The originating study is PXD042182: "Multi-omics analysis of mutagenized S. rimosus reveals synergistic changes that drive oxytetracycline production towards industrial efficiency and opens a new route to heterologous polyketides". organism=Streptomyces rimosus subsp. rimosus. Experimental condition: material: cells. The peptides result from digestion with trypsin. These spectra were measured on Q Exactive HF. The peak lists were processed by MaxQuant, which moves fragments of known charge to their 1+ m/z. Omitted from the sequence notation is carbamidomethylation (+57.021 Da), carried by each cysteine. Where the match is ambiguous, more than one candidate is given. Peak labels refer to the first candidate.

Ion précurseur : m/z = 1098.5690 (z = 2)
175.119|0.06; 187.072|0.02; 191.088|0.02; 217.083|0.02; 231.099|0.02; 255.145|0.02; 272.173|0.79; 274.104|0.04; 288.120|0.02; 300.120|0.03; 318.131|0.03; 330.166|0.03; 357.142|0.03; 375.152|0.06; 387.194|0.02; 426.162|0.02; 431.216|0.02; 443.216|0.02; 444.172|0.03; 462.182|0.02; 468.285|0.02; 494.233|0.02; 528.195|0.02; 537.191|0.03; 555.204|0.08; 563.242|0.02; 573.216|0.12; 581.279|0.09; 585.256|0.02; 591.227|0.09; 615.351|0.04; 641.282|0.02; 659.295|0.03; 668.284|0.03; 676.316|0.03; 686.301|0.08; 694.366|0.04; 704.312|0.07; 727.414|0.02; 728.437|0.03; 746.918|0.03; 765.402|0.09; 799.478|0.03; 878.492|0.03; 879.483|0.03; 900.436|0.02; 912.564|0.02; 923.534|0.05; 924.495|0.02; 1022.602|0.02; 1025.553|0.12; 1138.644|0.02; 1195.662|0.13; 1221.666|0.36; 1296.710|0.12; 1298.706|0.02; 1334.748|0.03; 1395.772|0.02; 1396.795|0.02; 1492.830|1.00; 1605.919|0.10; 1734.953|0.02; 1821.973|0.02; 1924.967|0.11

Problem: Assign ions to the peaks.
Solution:
y1 +R: 175.119
y2 +P: 272.173
y3 +D: 387.194
y5 +GH: 581.279
y6 +I: 694.366
y7 +A: 765.402
y8 +I: 878.492
y9 +F: 1025.553
y10 +L: 1138.644
y11 +G: 1195.662
y12 +T: 1296.710
y13 +V: 1395.772
y14 +P: 1492.830
y14++: 746.918
y15 +L: 1605.919
y16 +E: 1734.953
y17 +S: 1821.973
b3 +SGE: 274.104
b4 +T: 375.152
b5 +S: 462.182
b6 +E: 591.227
b7 +L: 704.312
b9 +PV: 900.436
b19: 1924.967
y2-NH3: 255.145
b4-H2O: 357.142
b5-H2O: 444.172
b6-H2O: 573.216
b7-H2O: 686.301
a7: 676.316
internal GE: 187.072
internal SE: 217.083
internal ET: 231.099
internal GET: 288.120
internal ETS-H2O: 300.120
internal ETS: 318.131
internal SEL: 330.166
internal TSEL: 431.216
internal PVTGL: 468.285
internal PVTGLF: 615.351

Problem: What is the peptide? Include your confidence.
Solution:
1. SGETSELPVTGLFIAIGHDPR: very strong

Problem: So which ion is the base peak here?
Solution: Identity of m/z 1492.830: y14 - the last 14 residues (PVTGLFIAIGHDPR), charge 1+.

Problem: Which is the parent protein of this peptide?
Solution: Thioredoxin reductase (trxB1, A0ABY3Z495), residues 224 to 244.

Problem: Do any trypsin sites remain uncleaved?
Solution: No, none.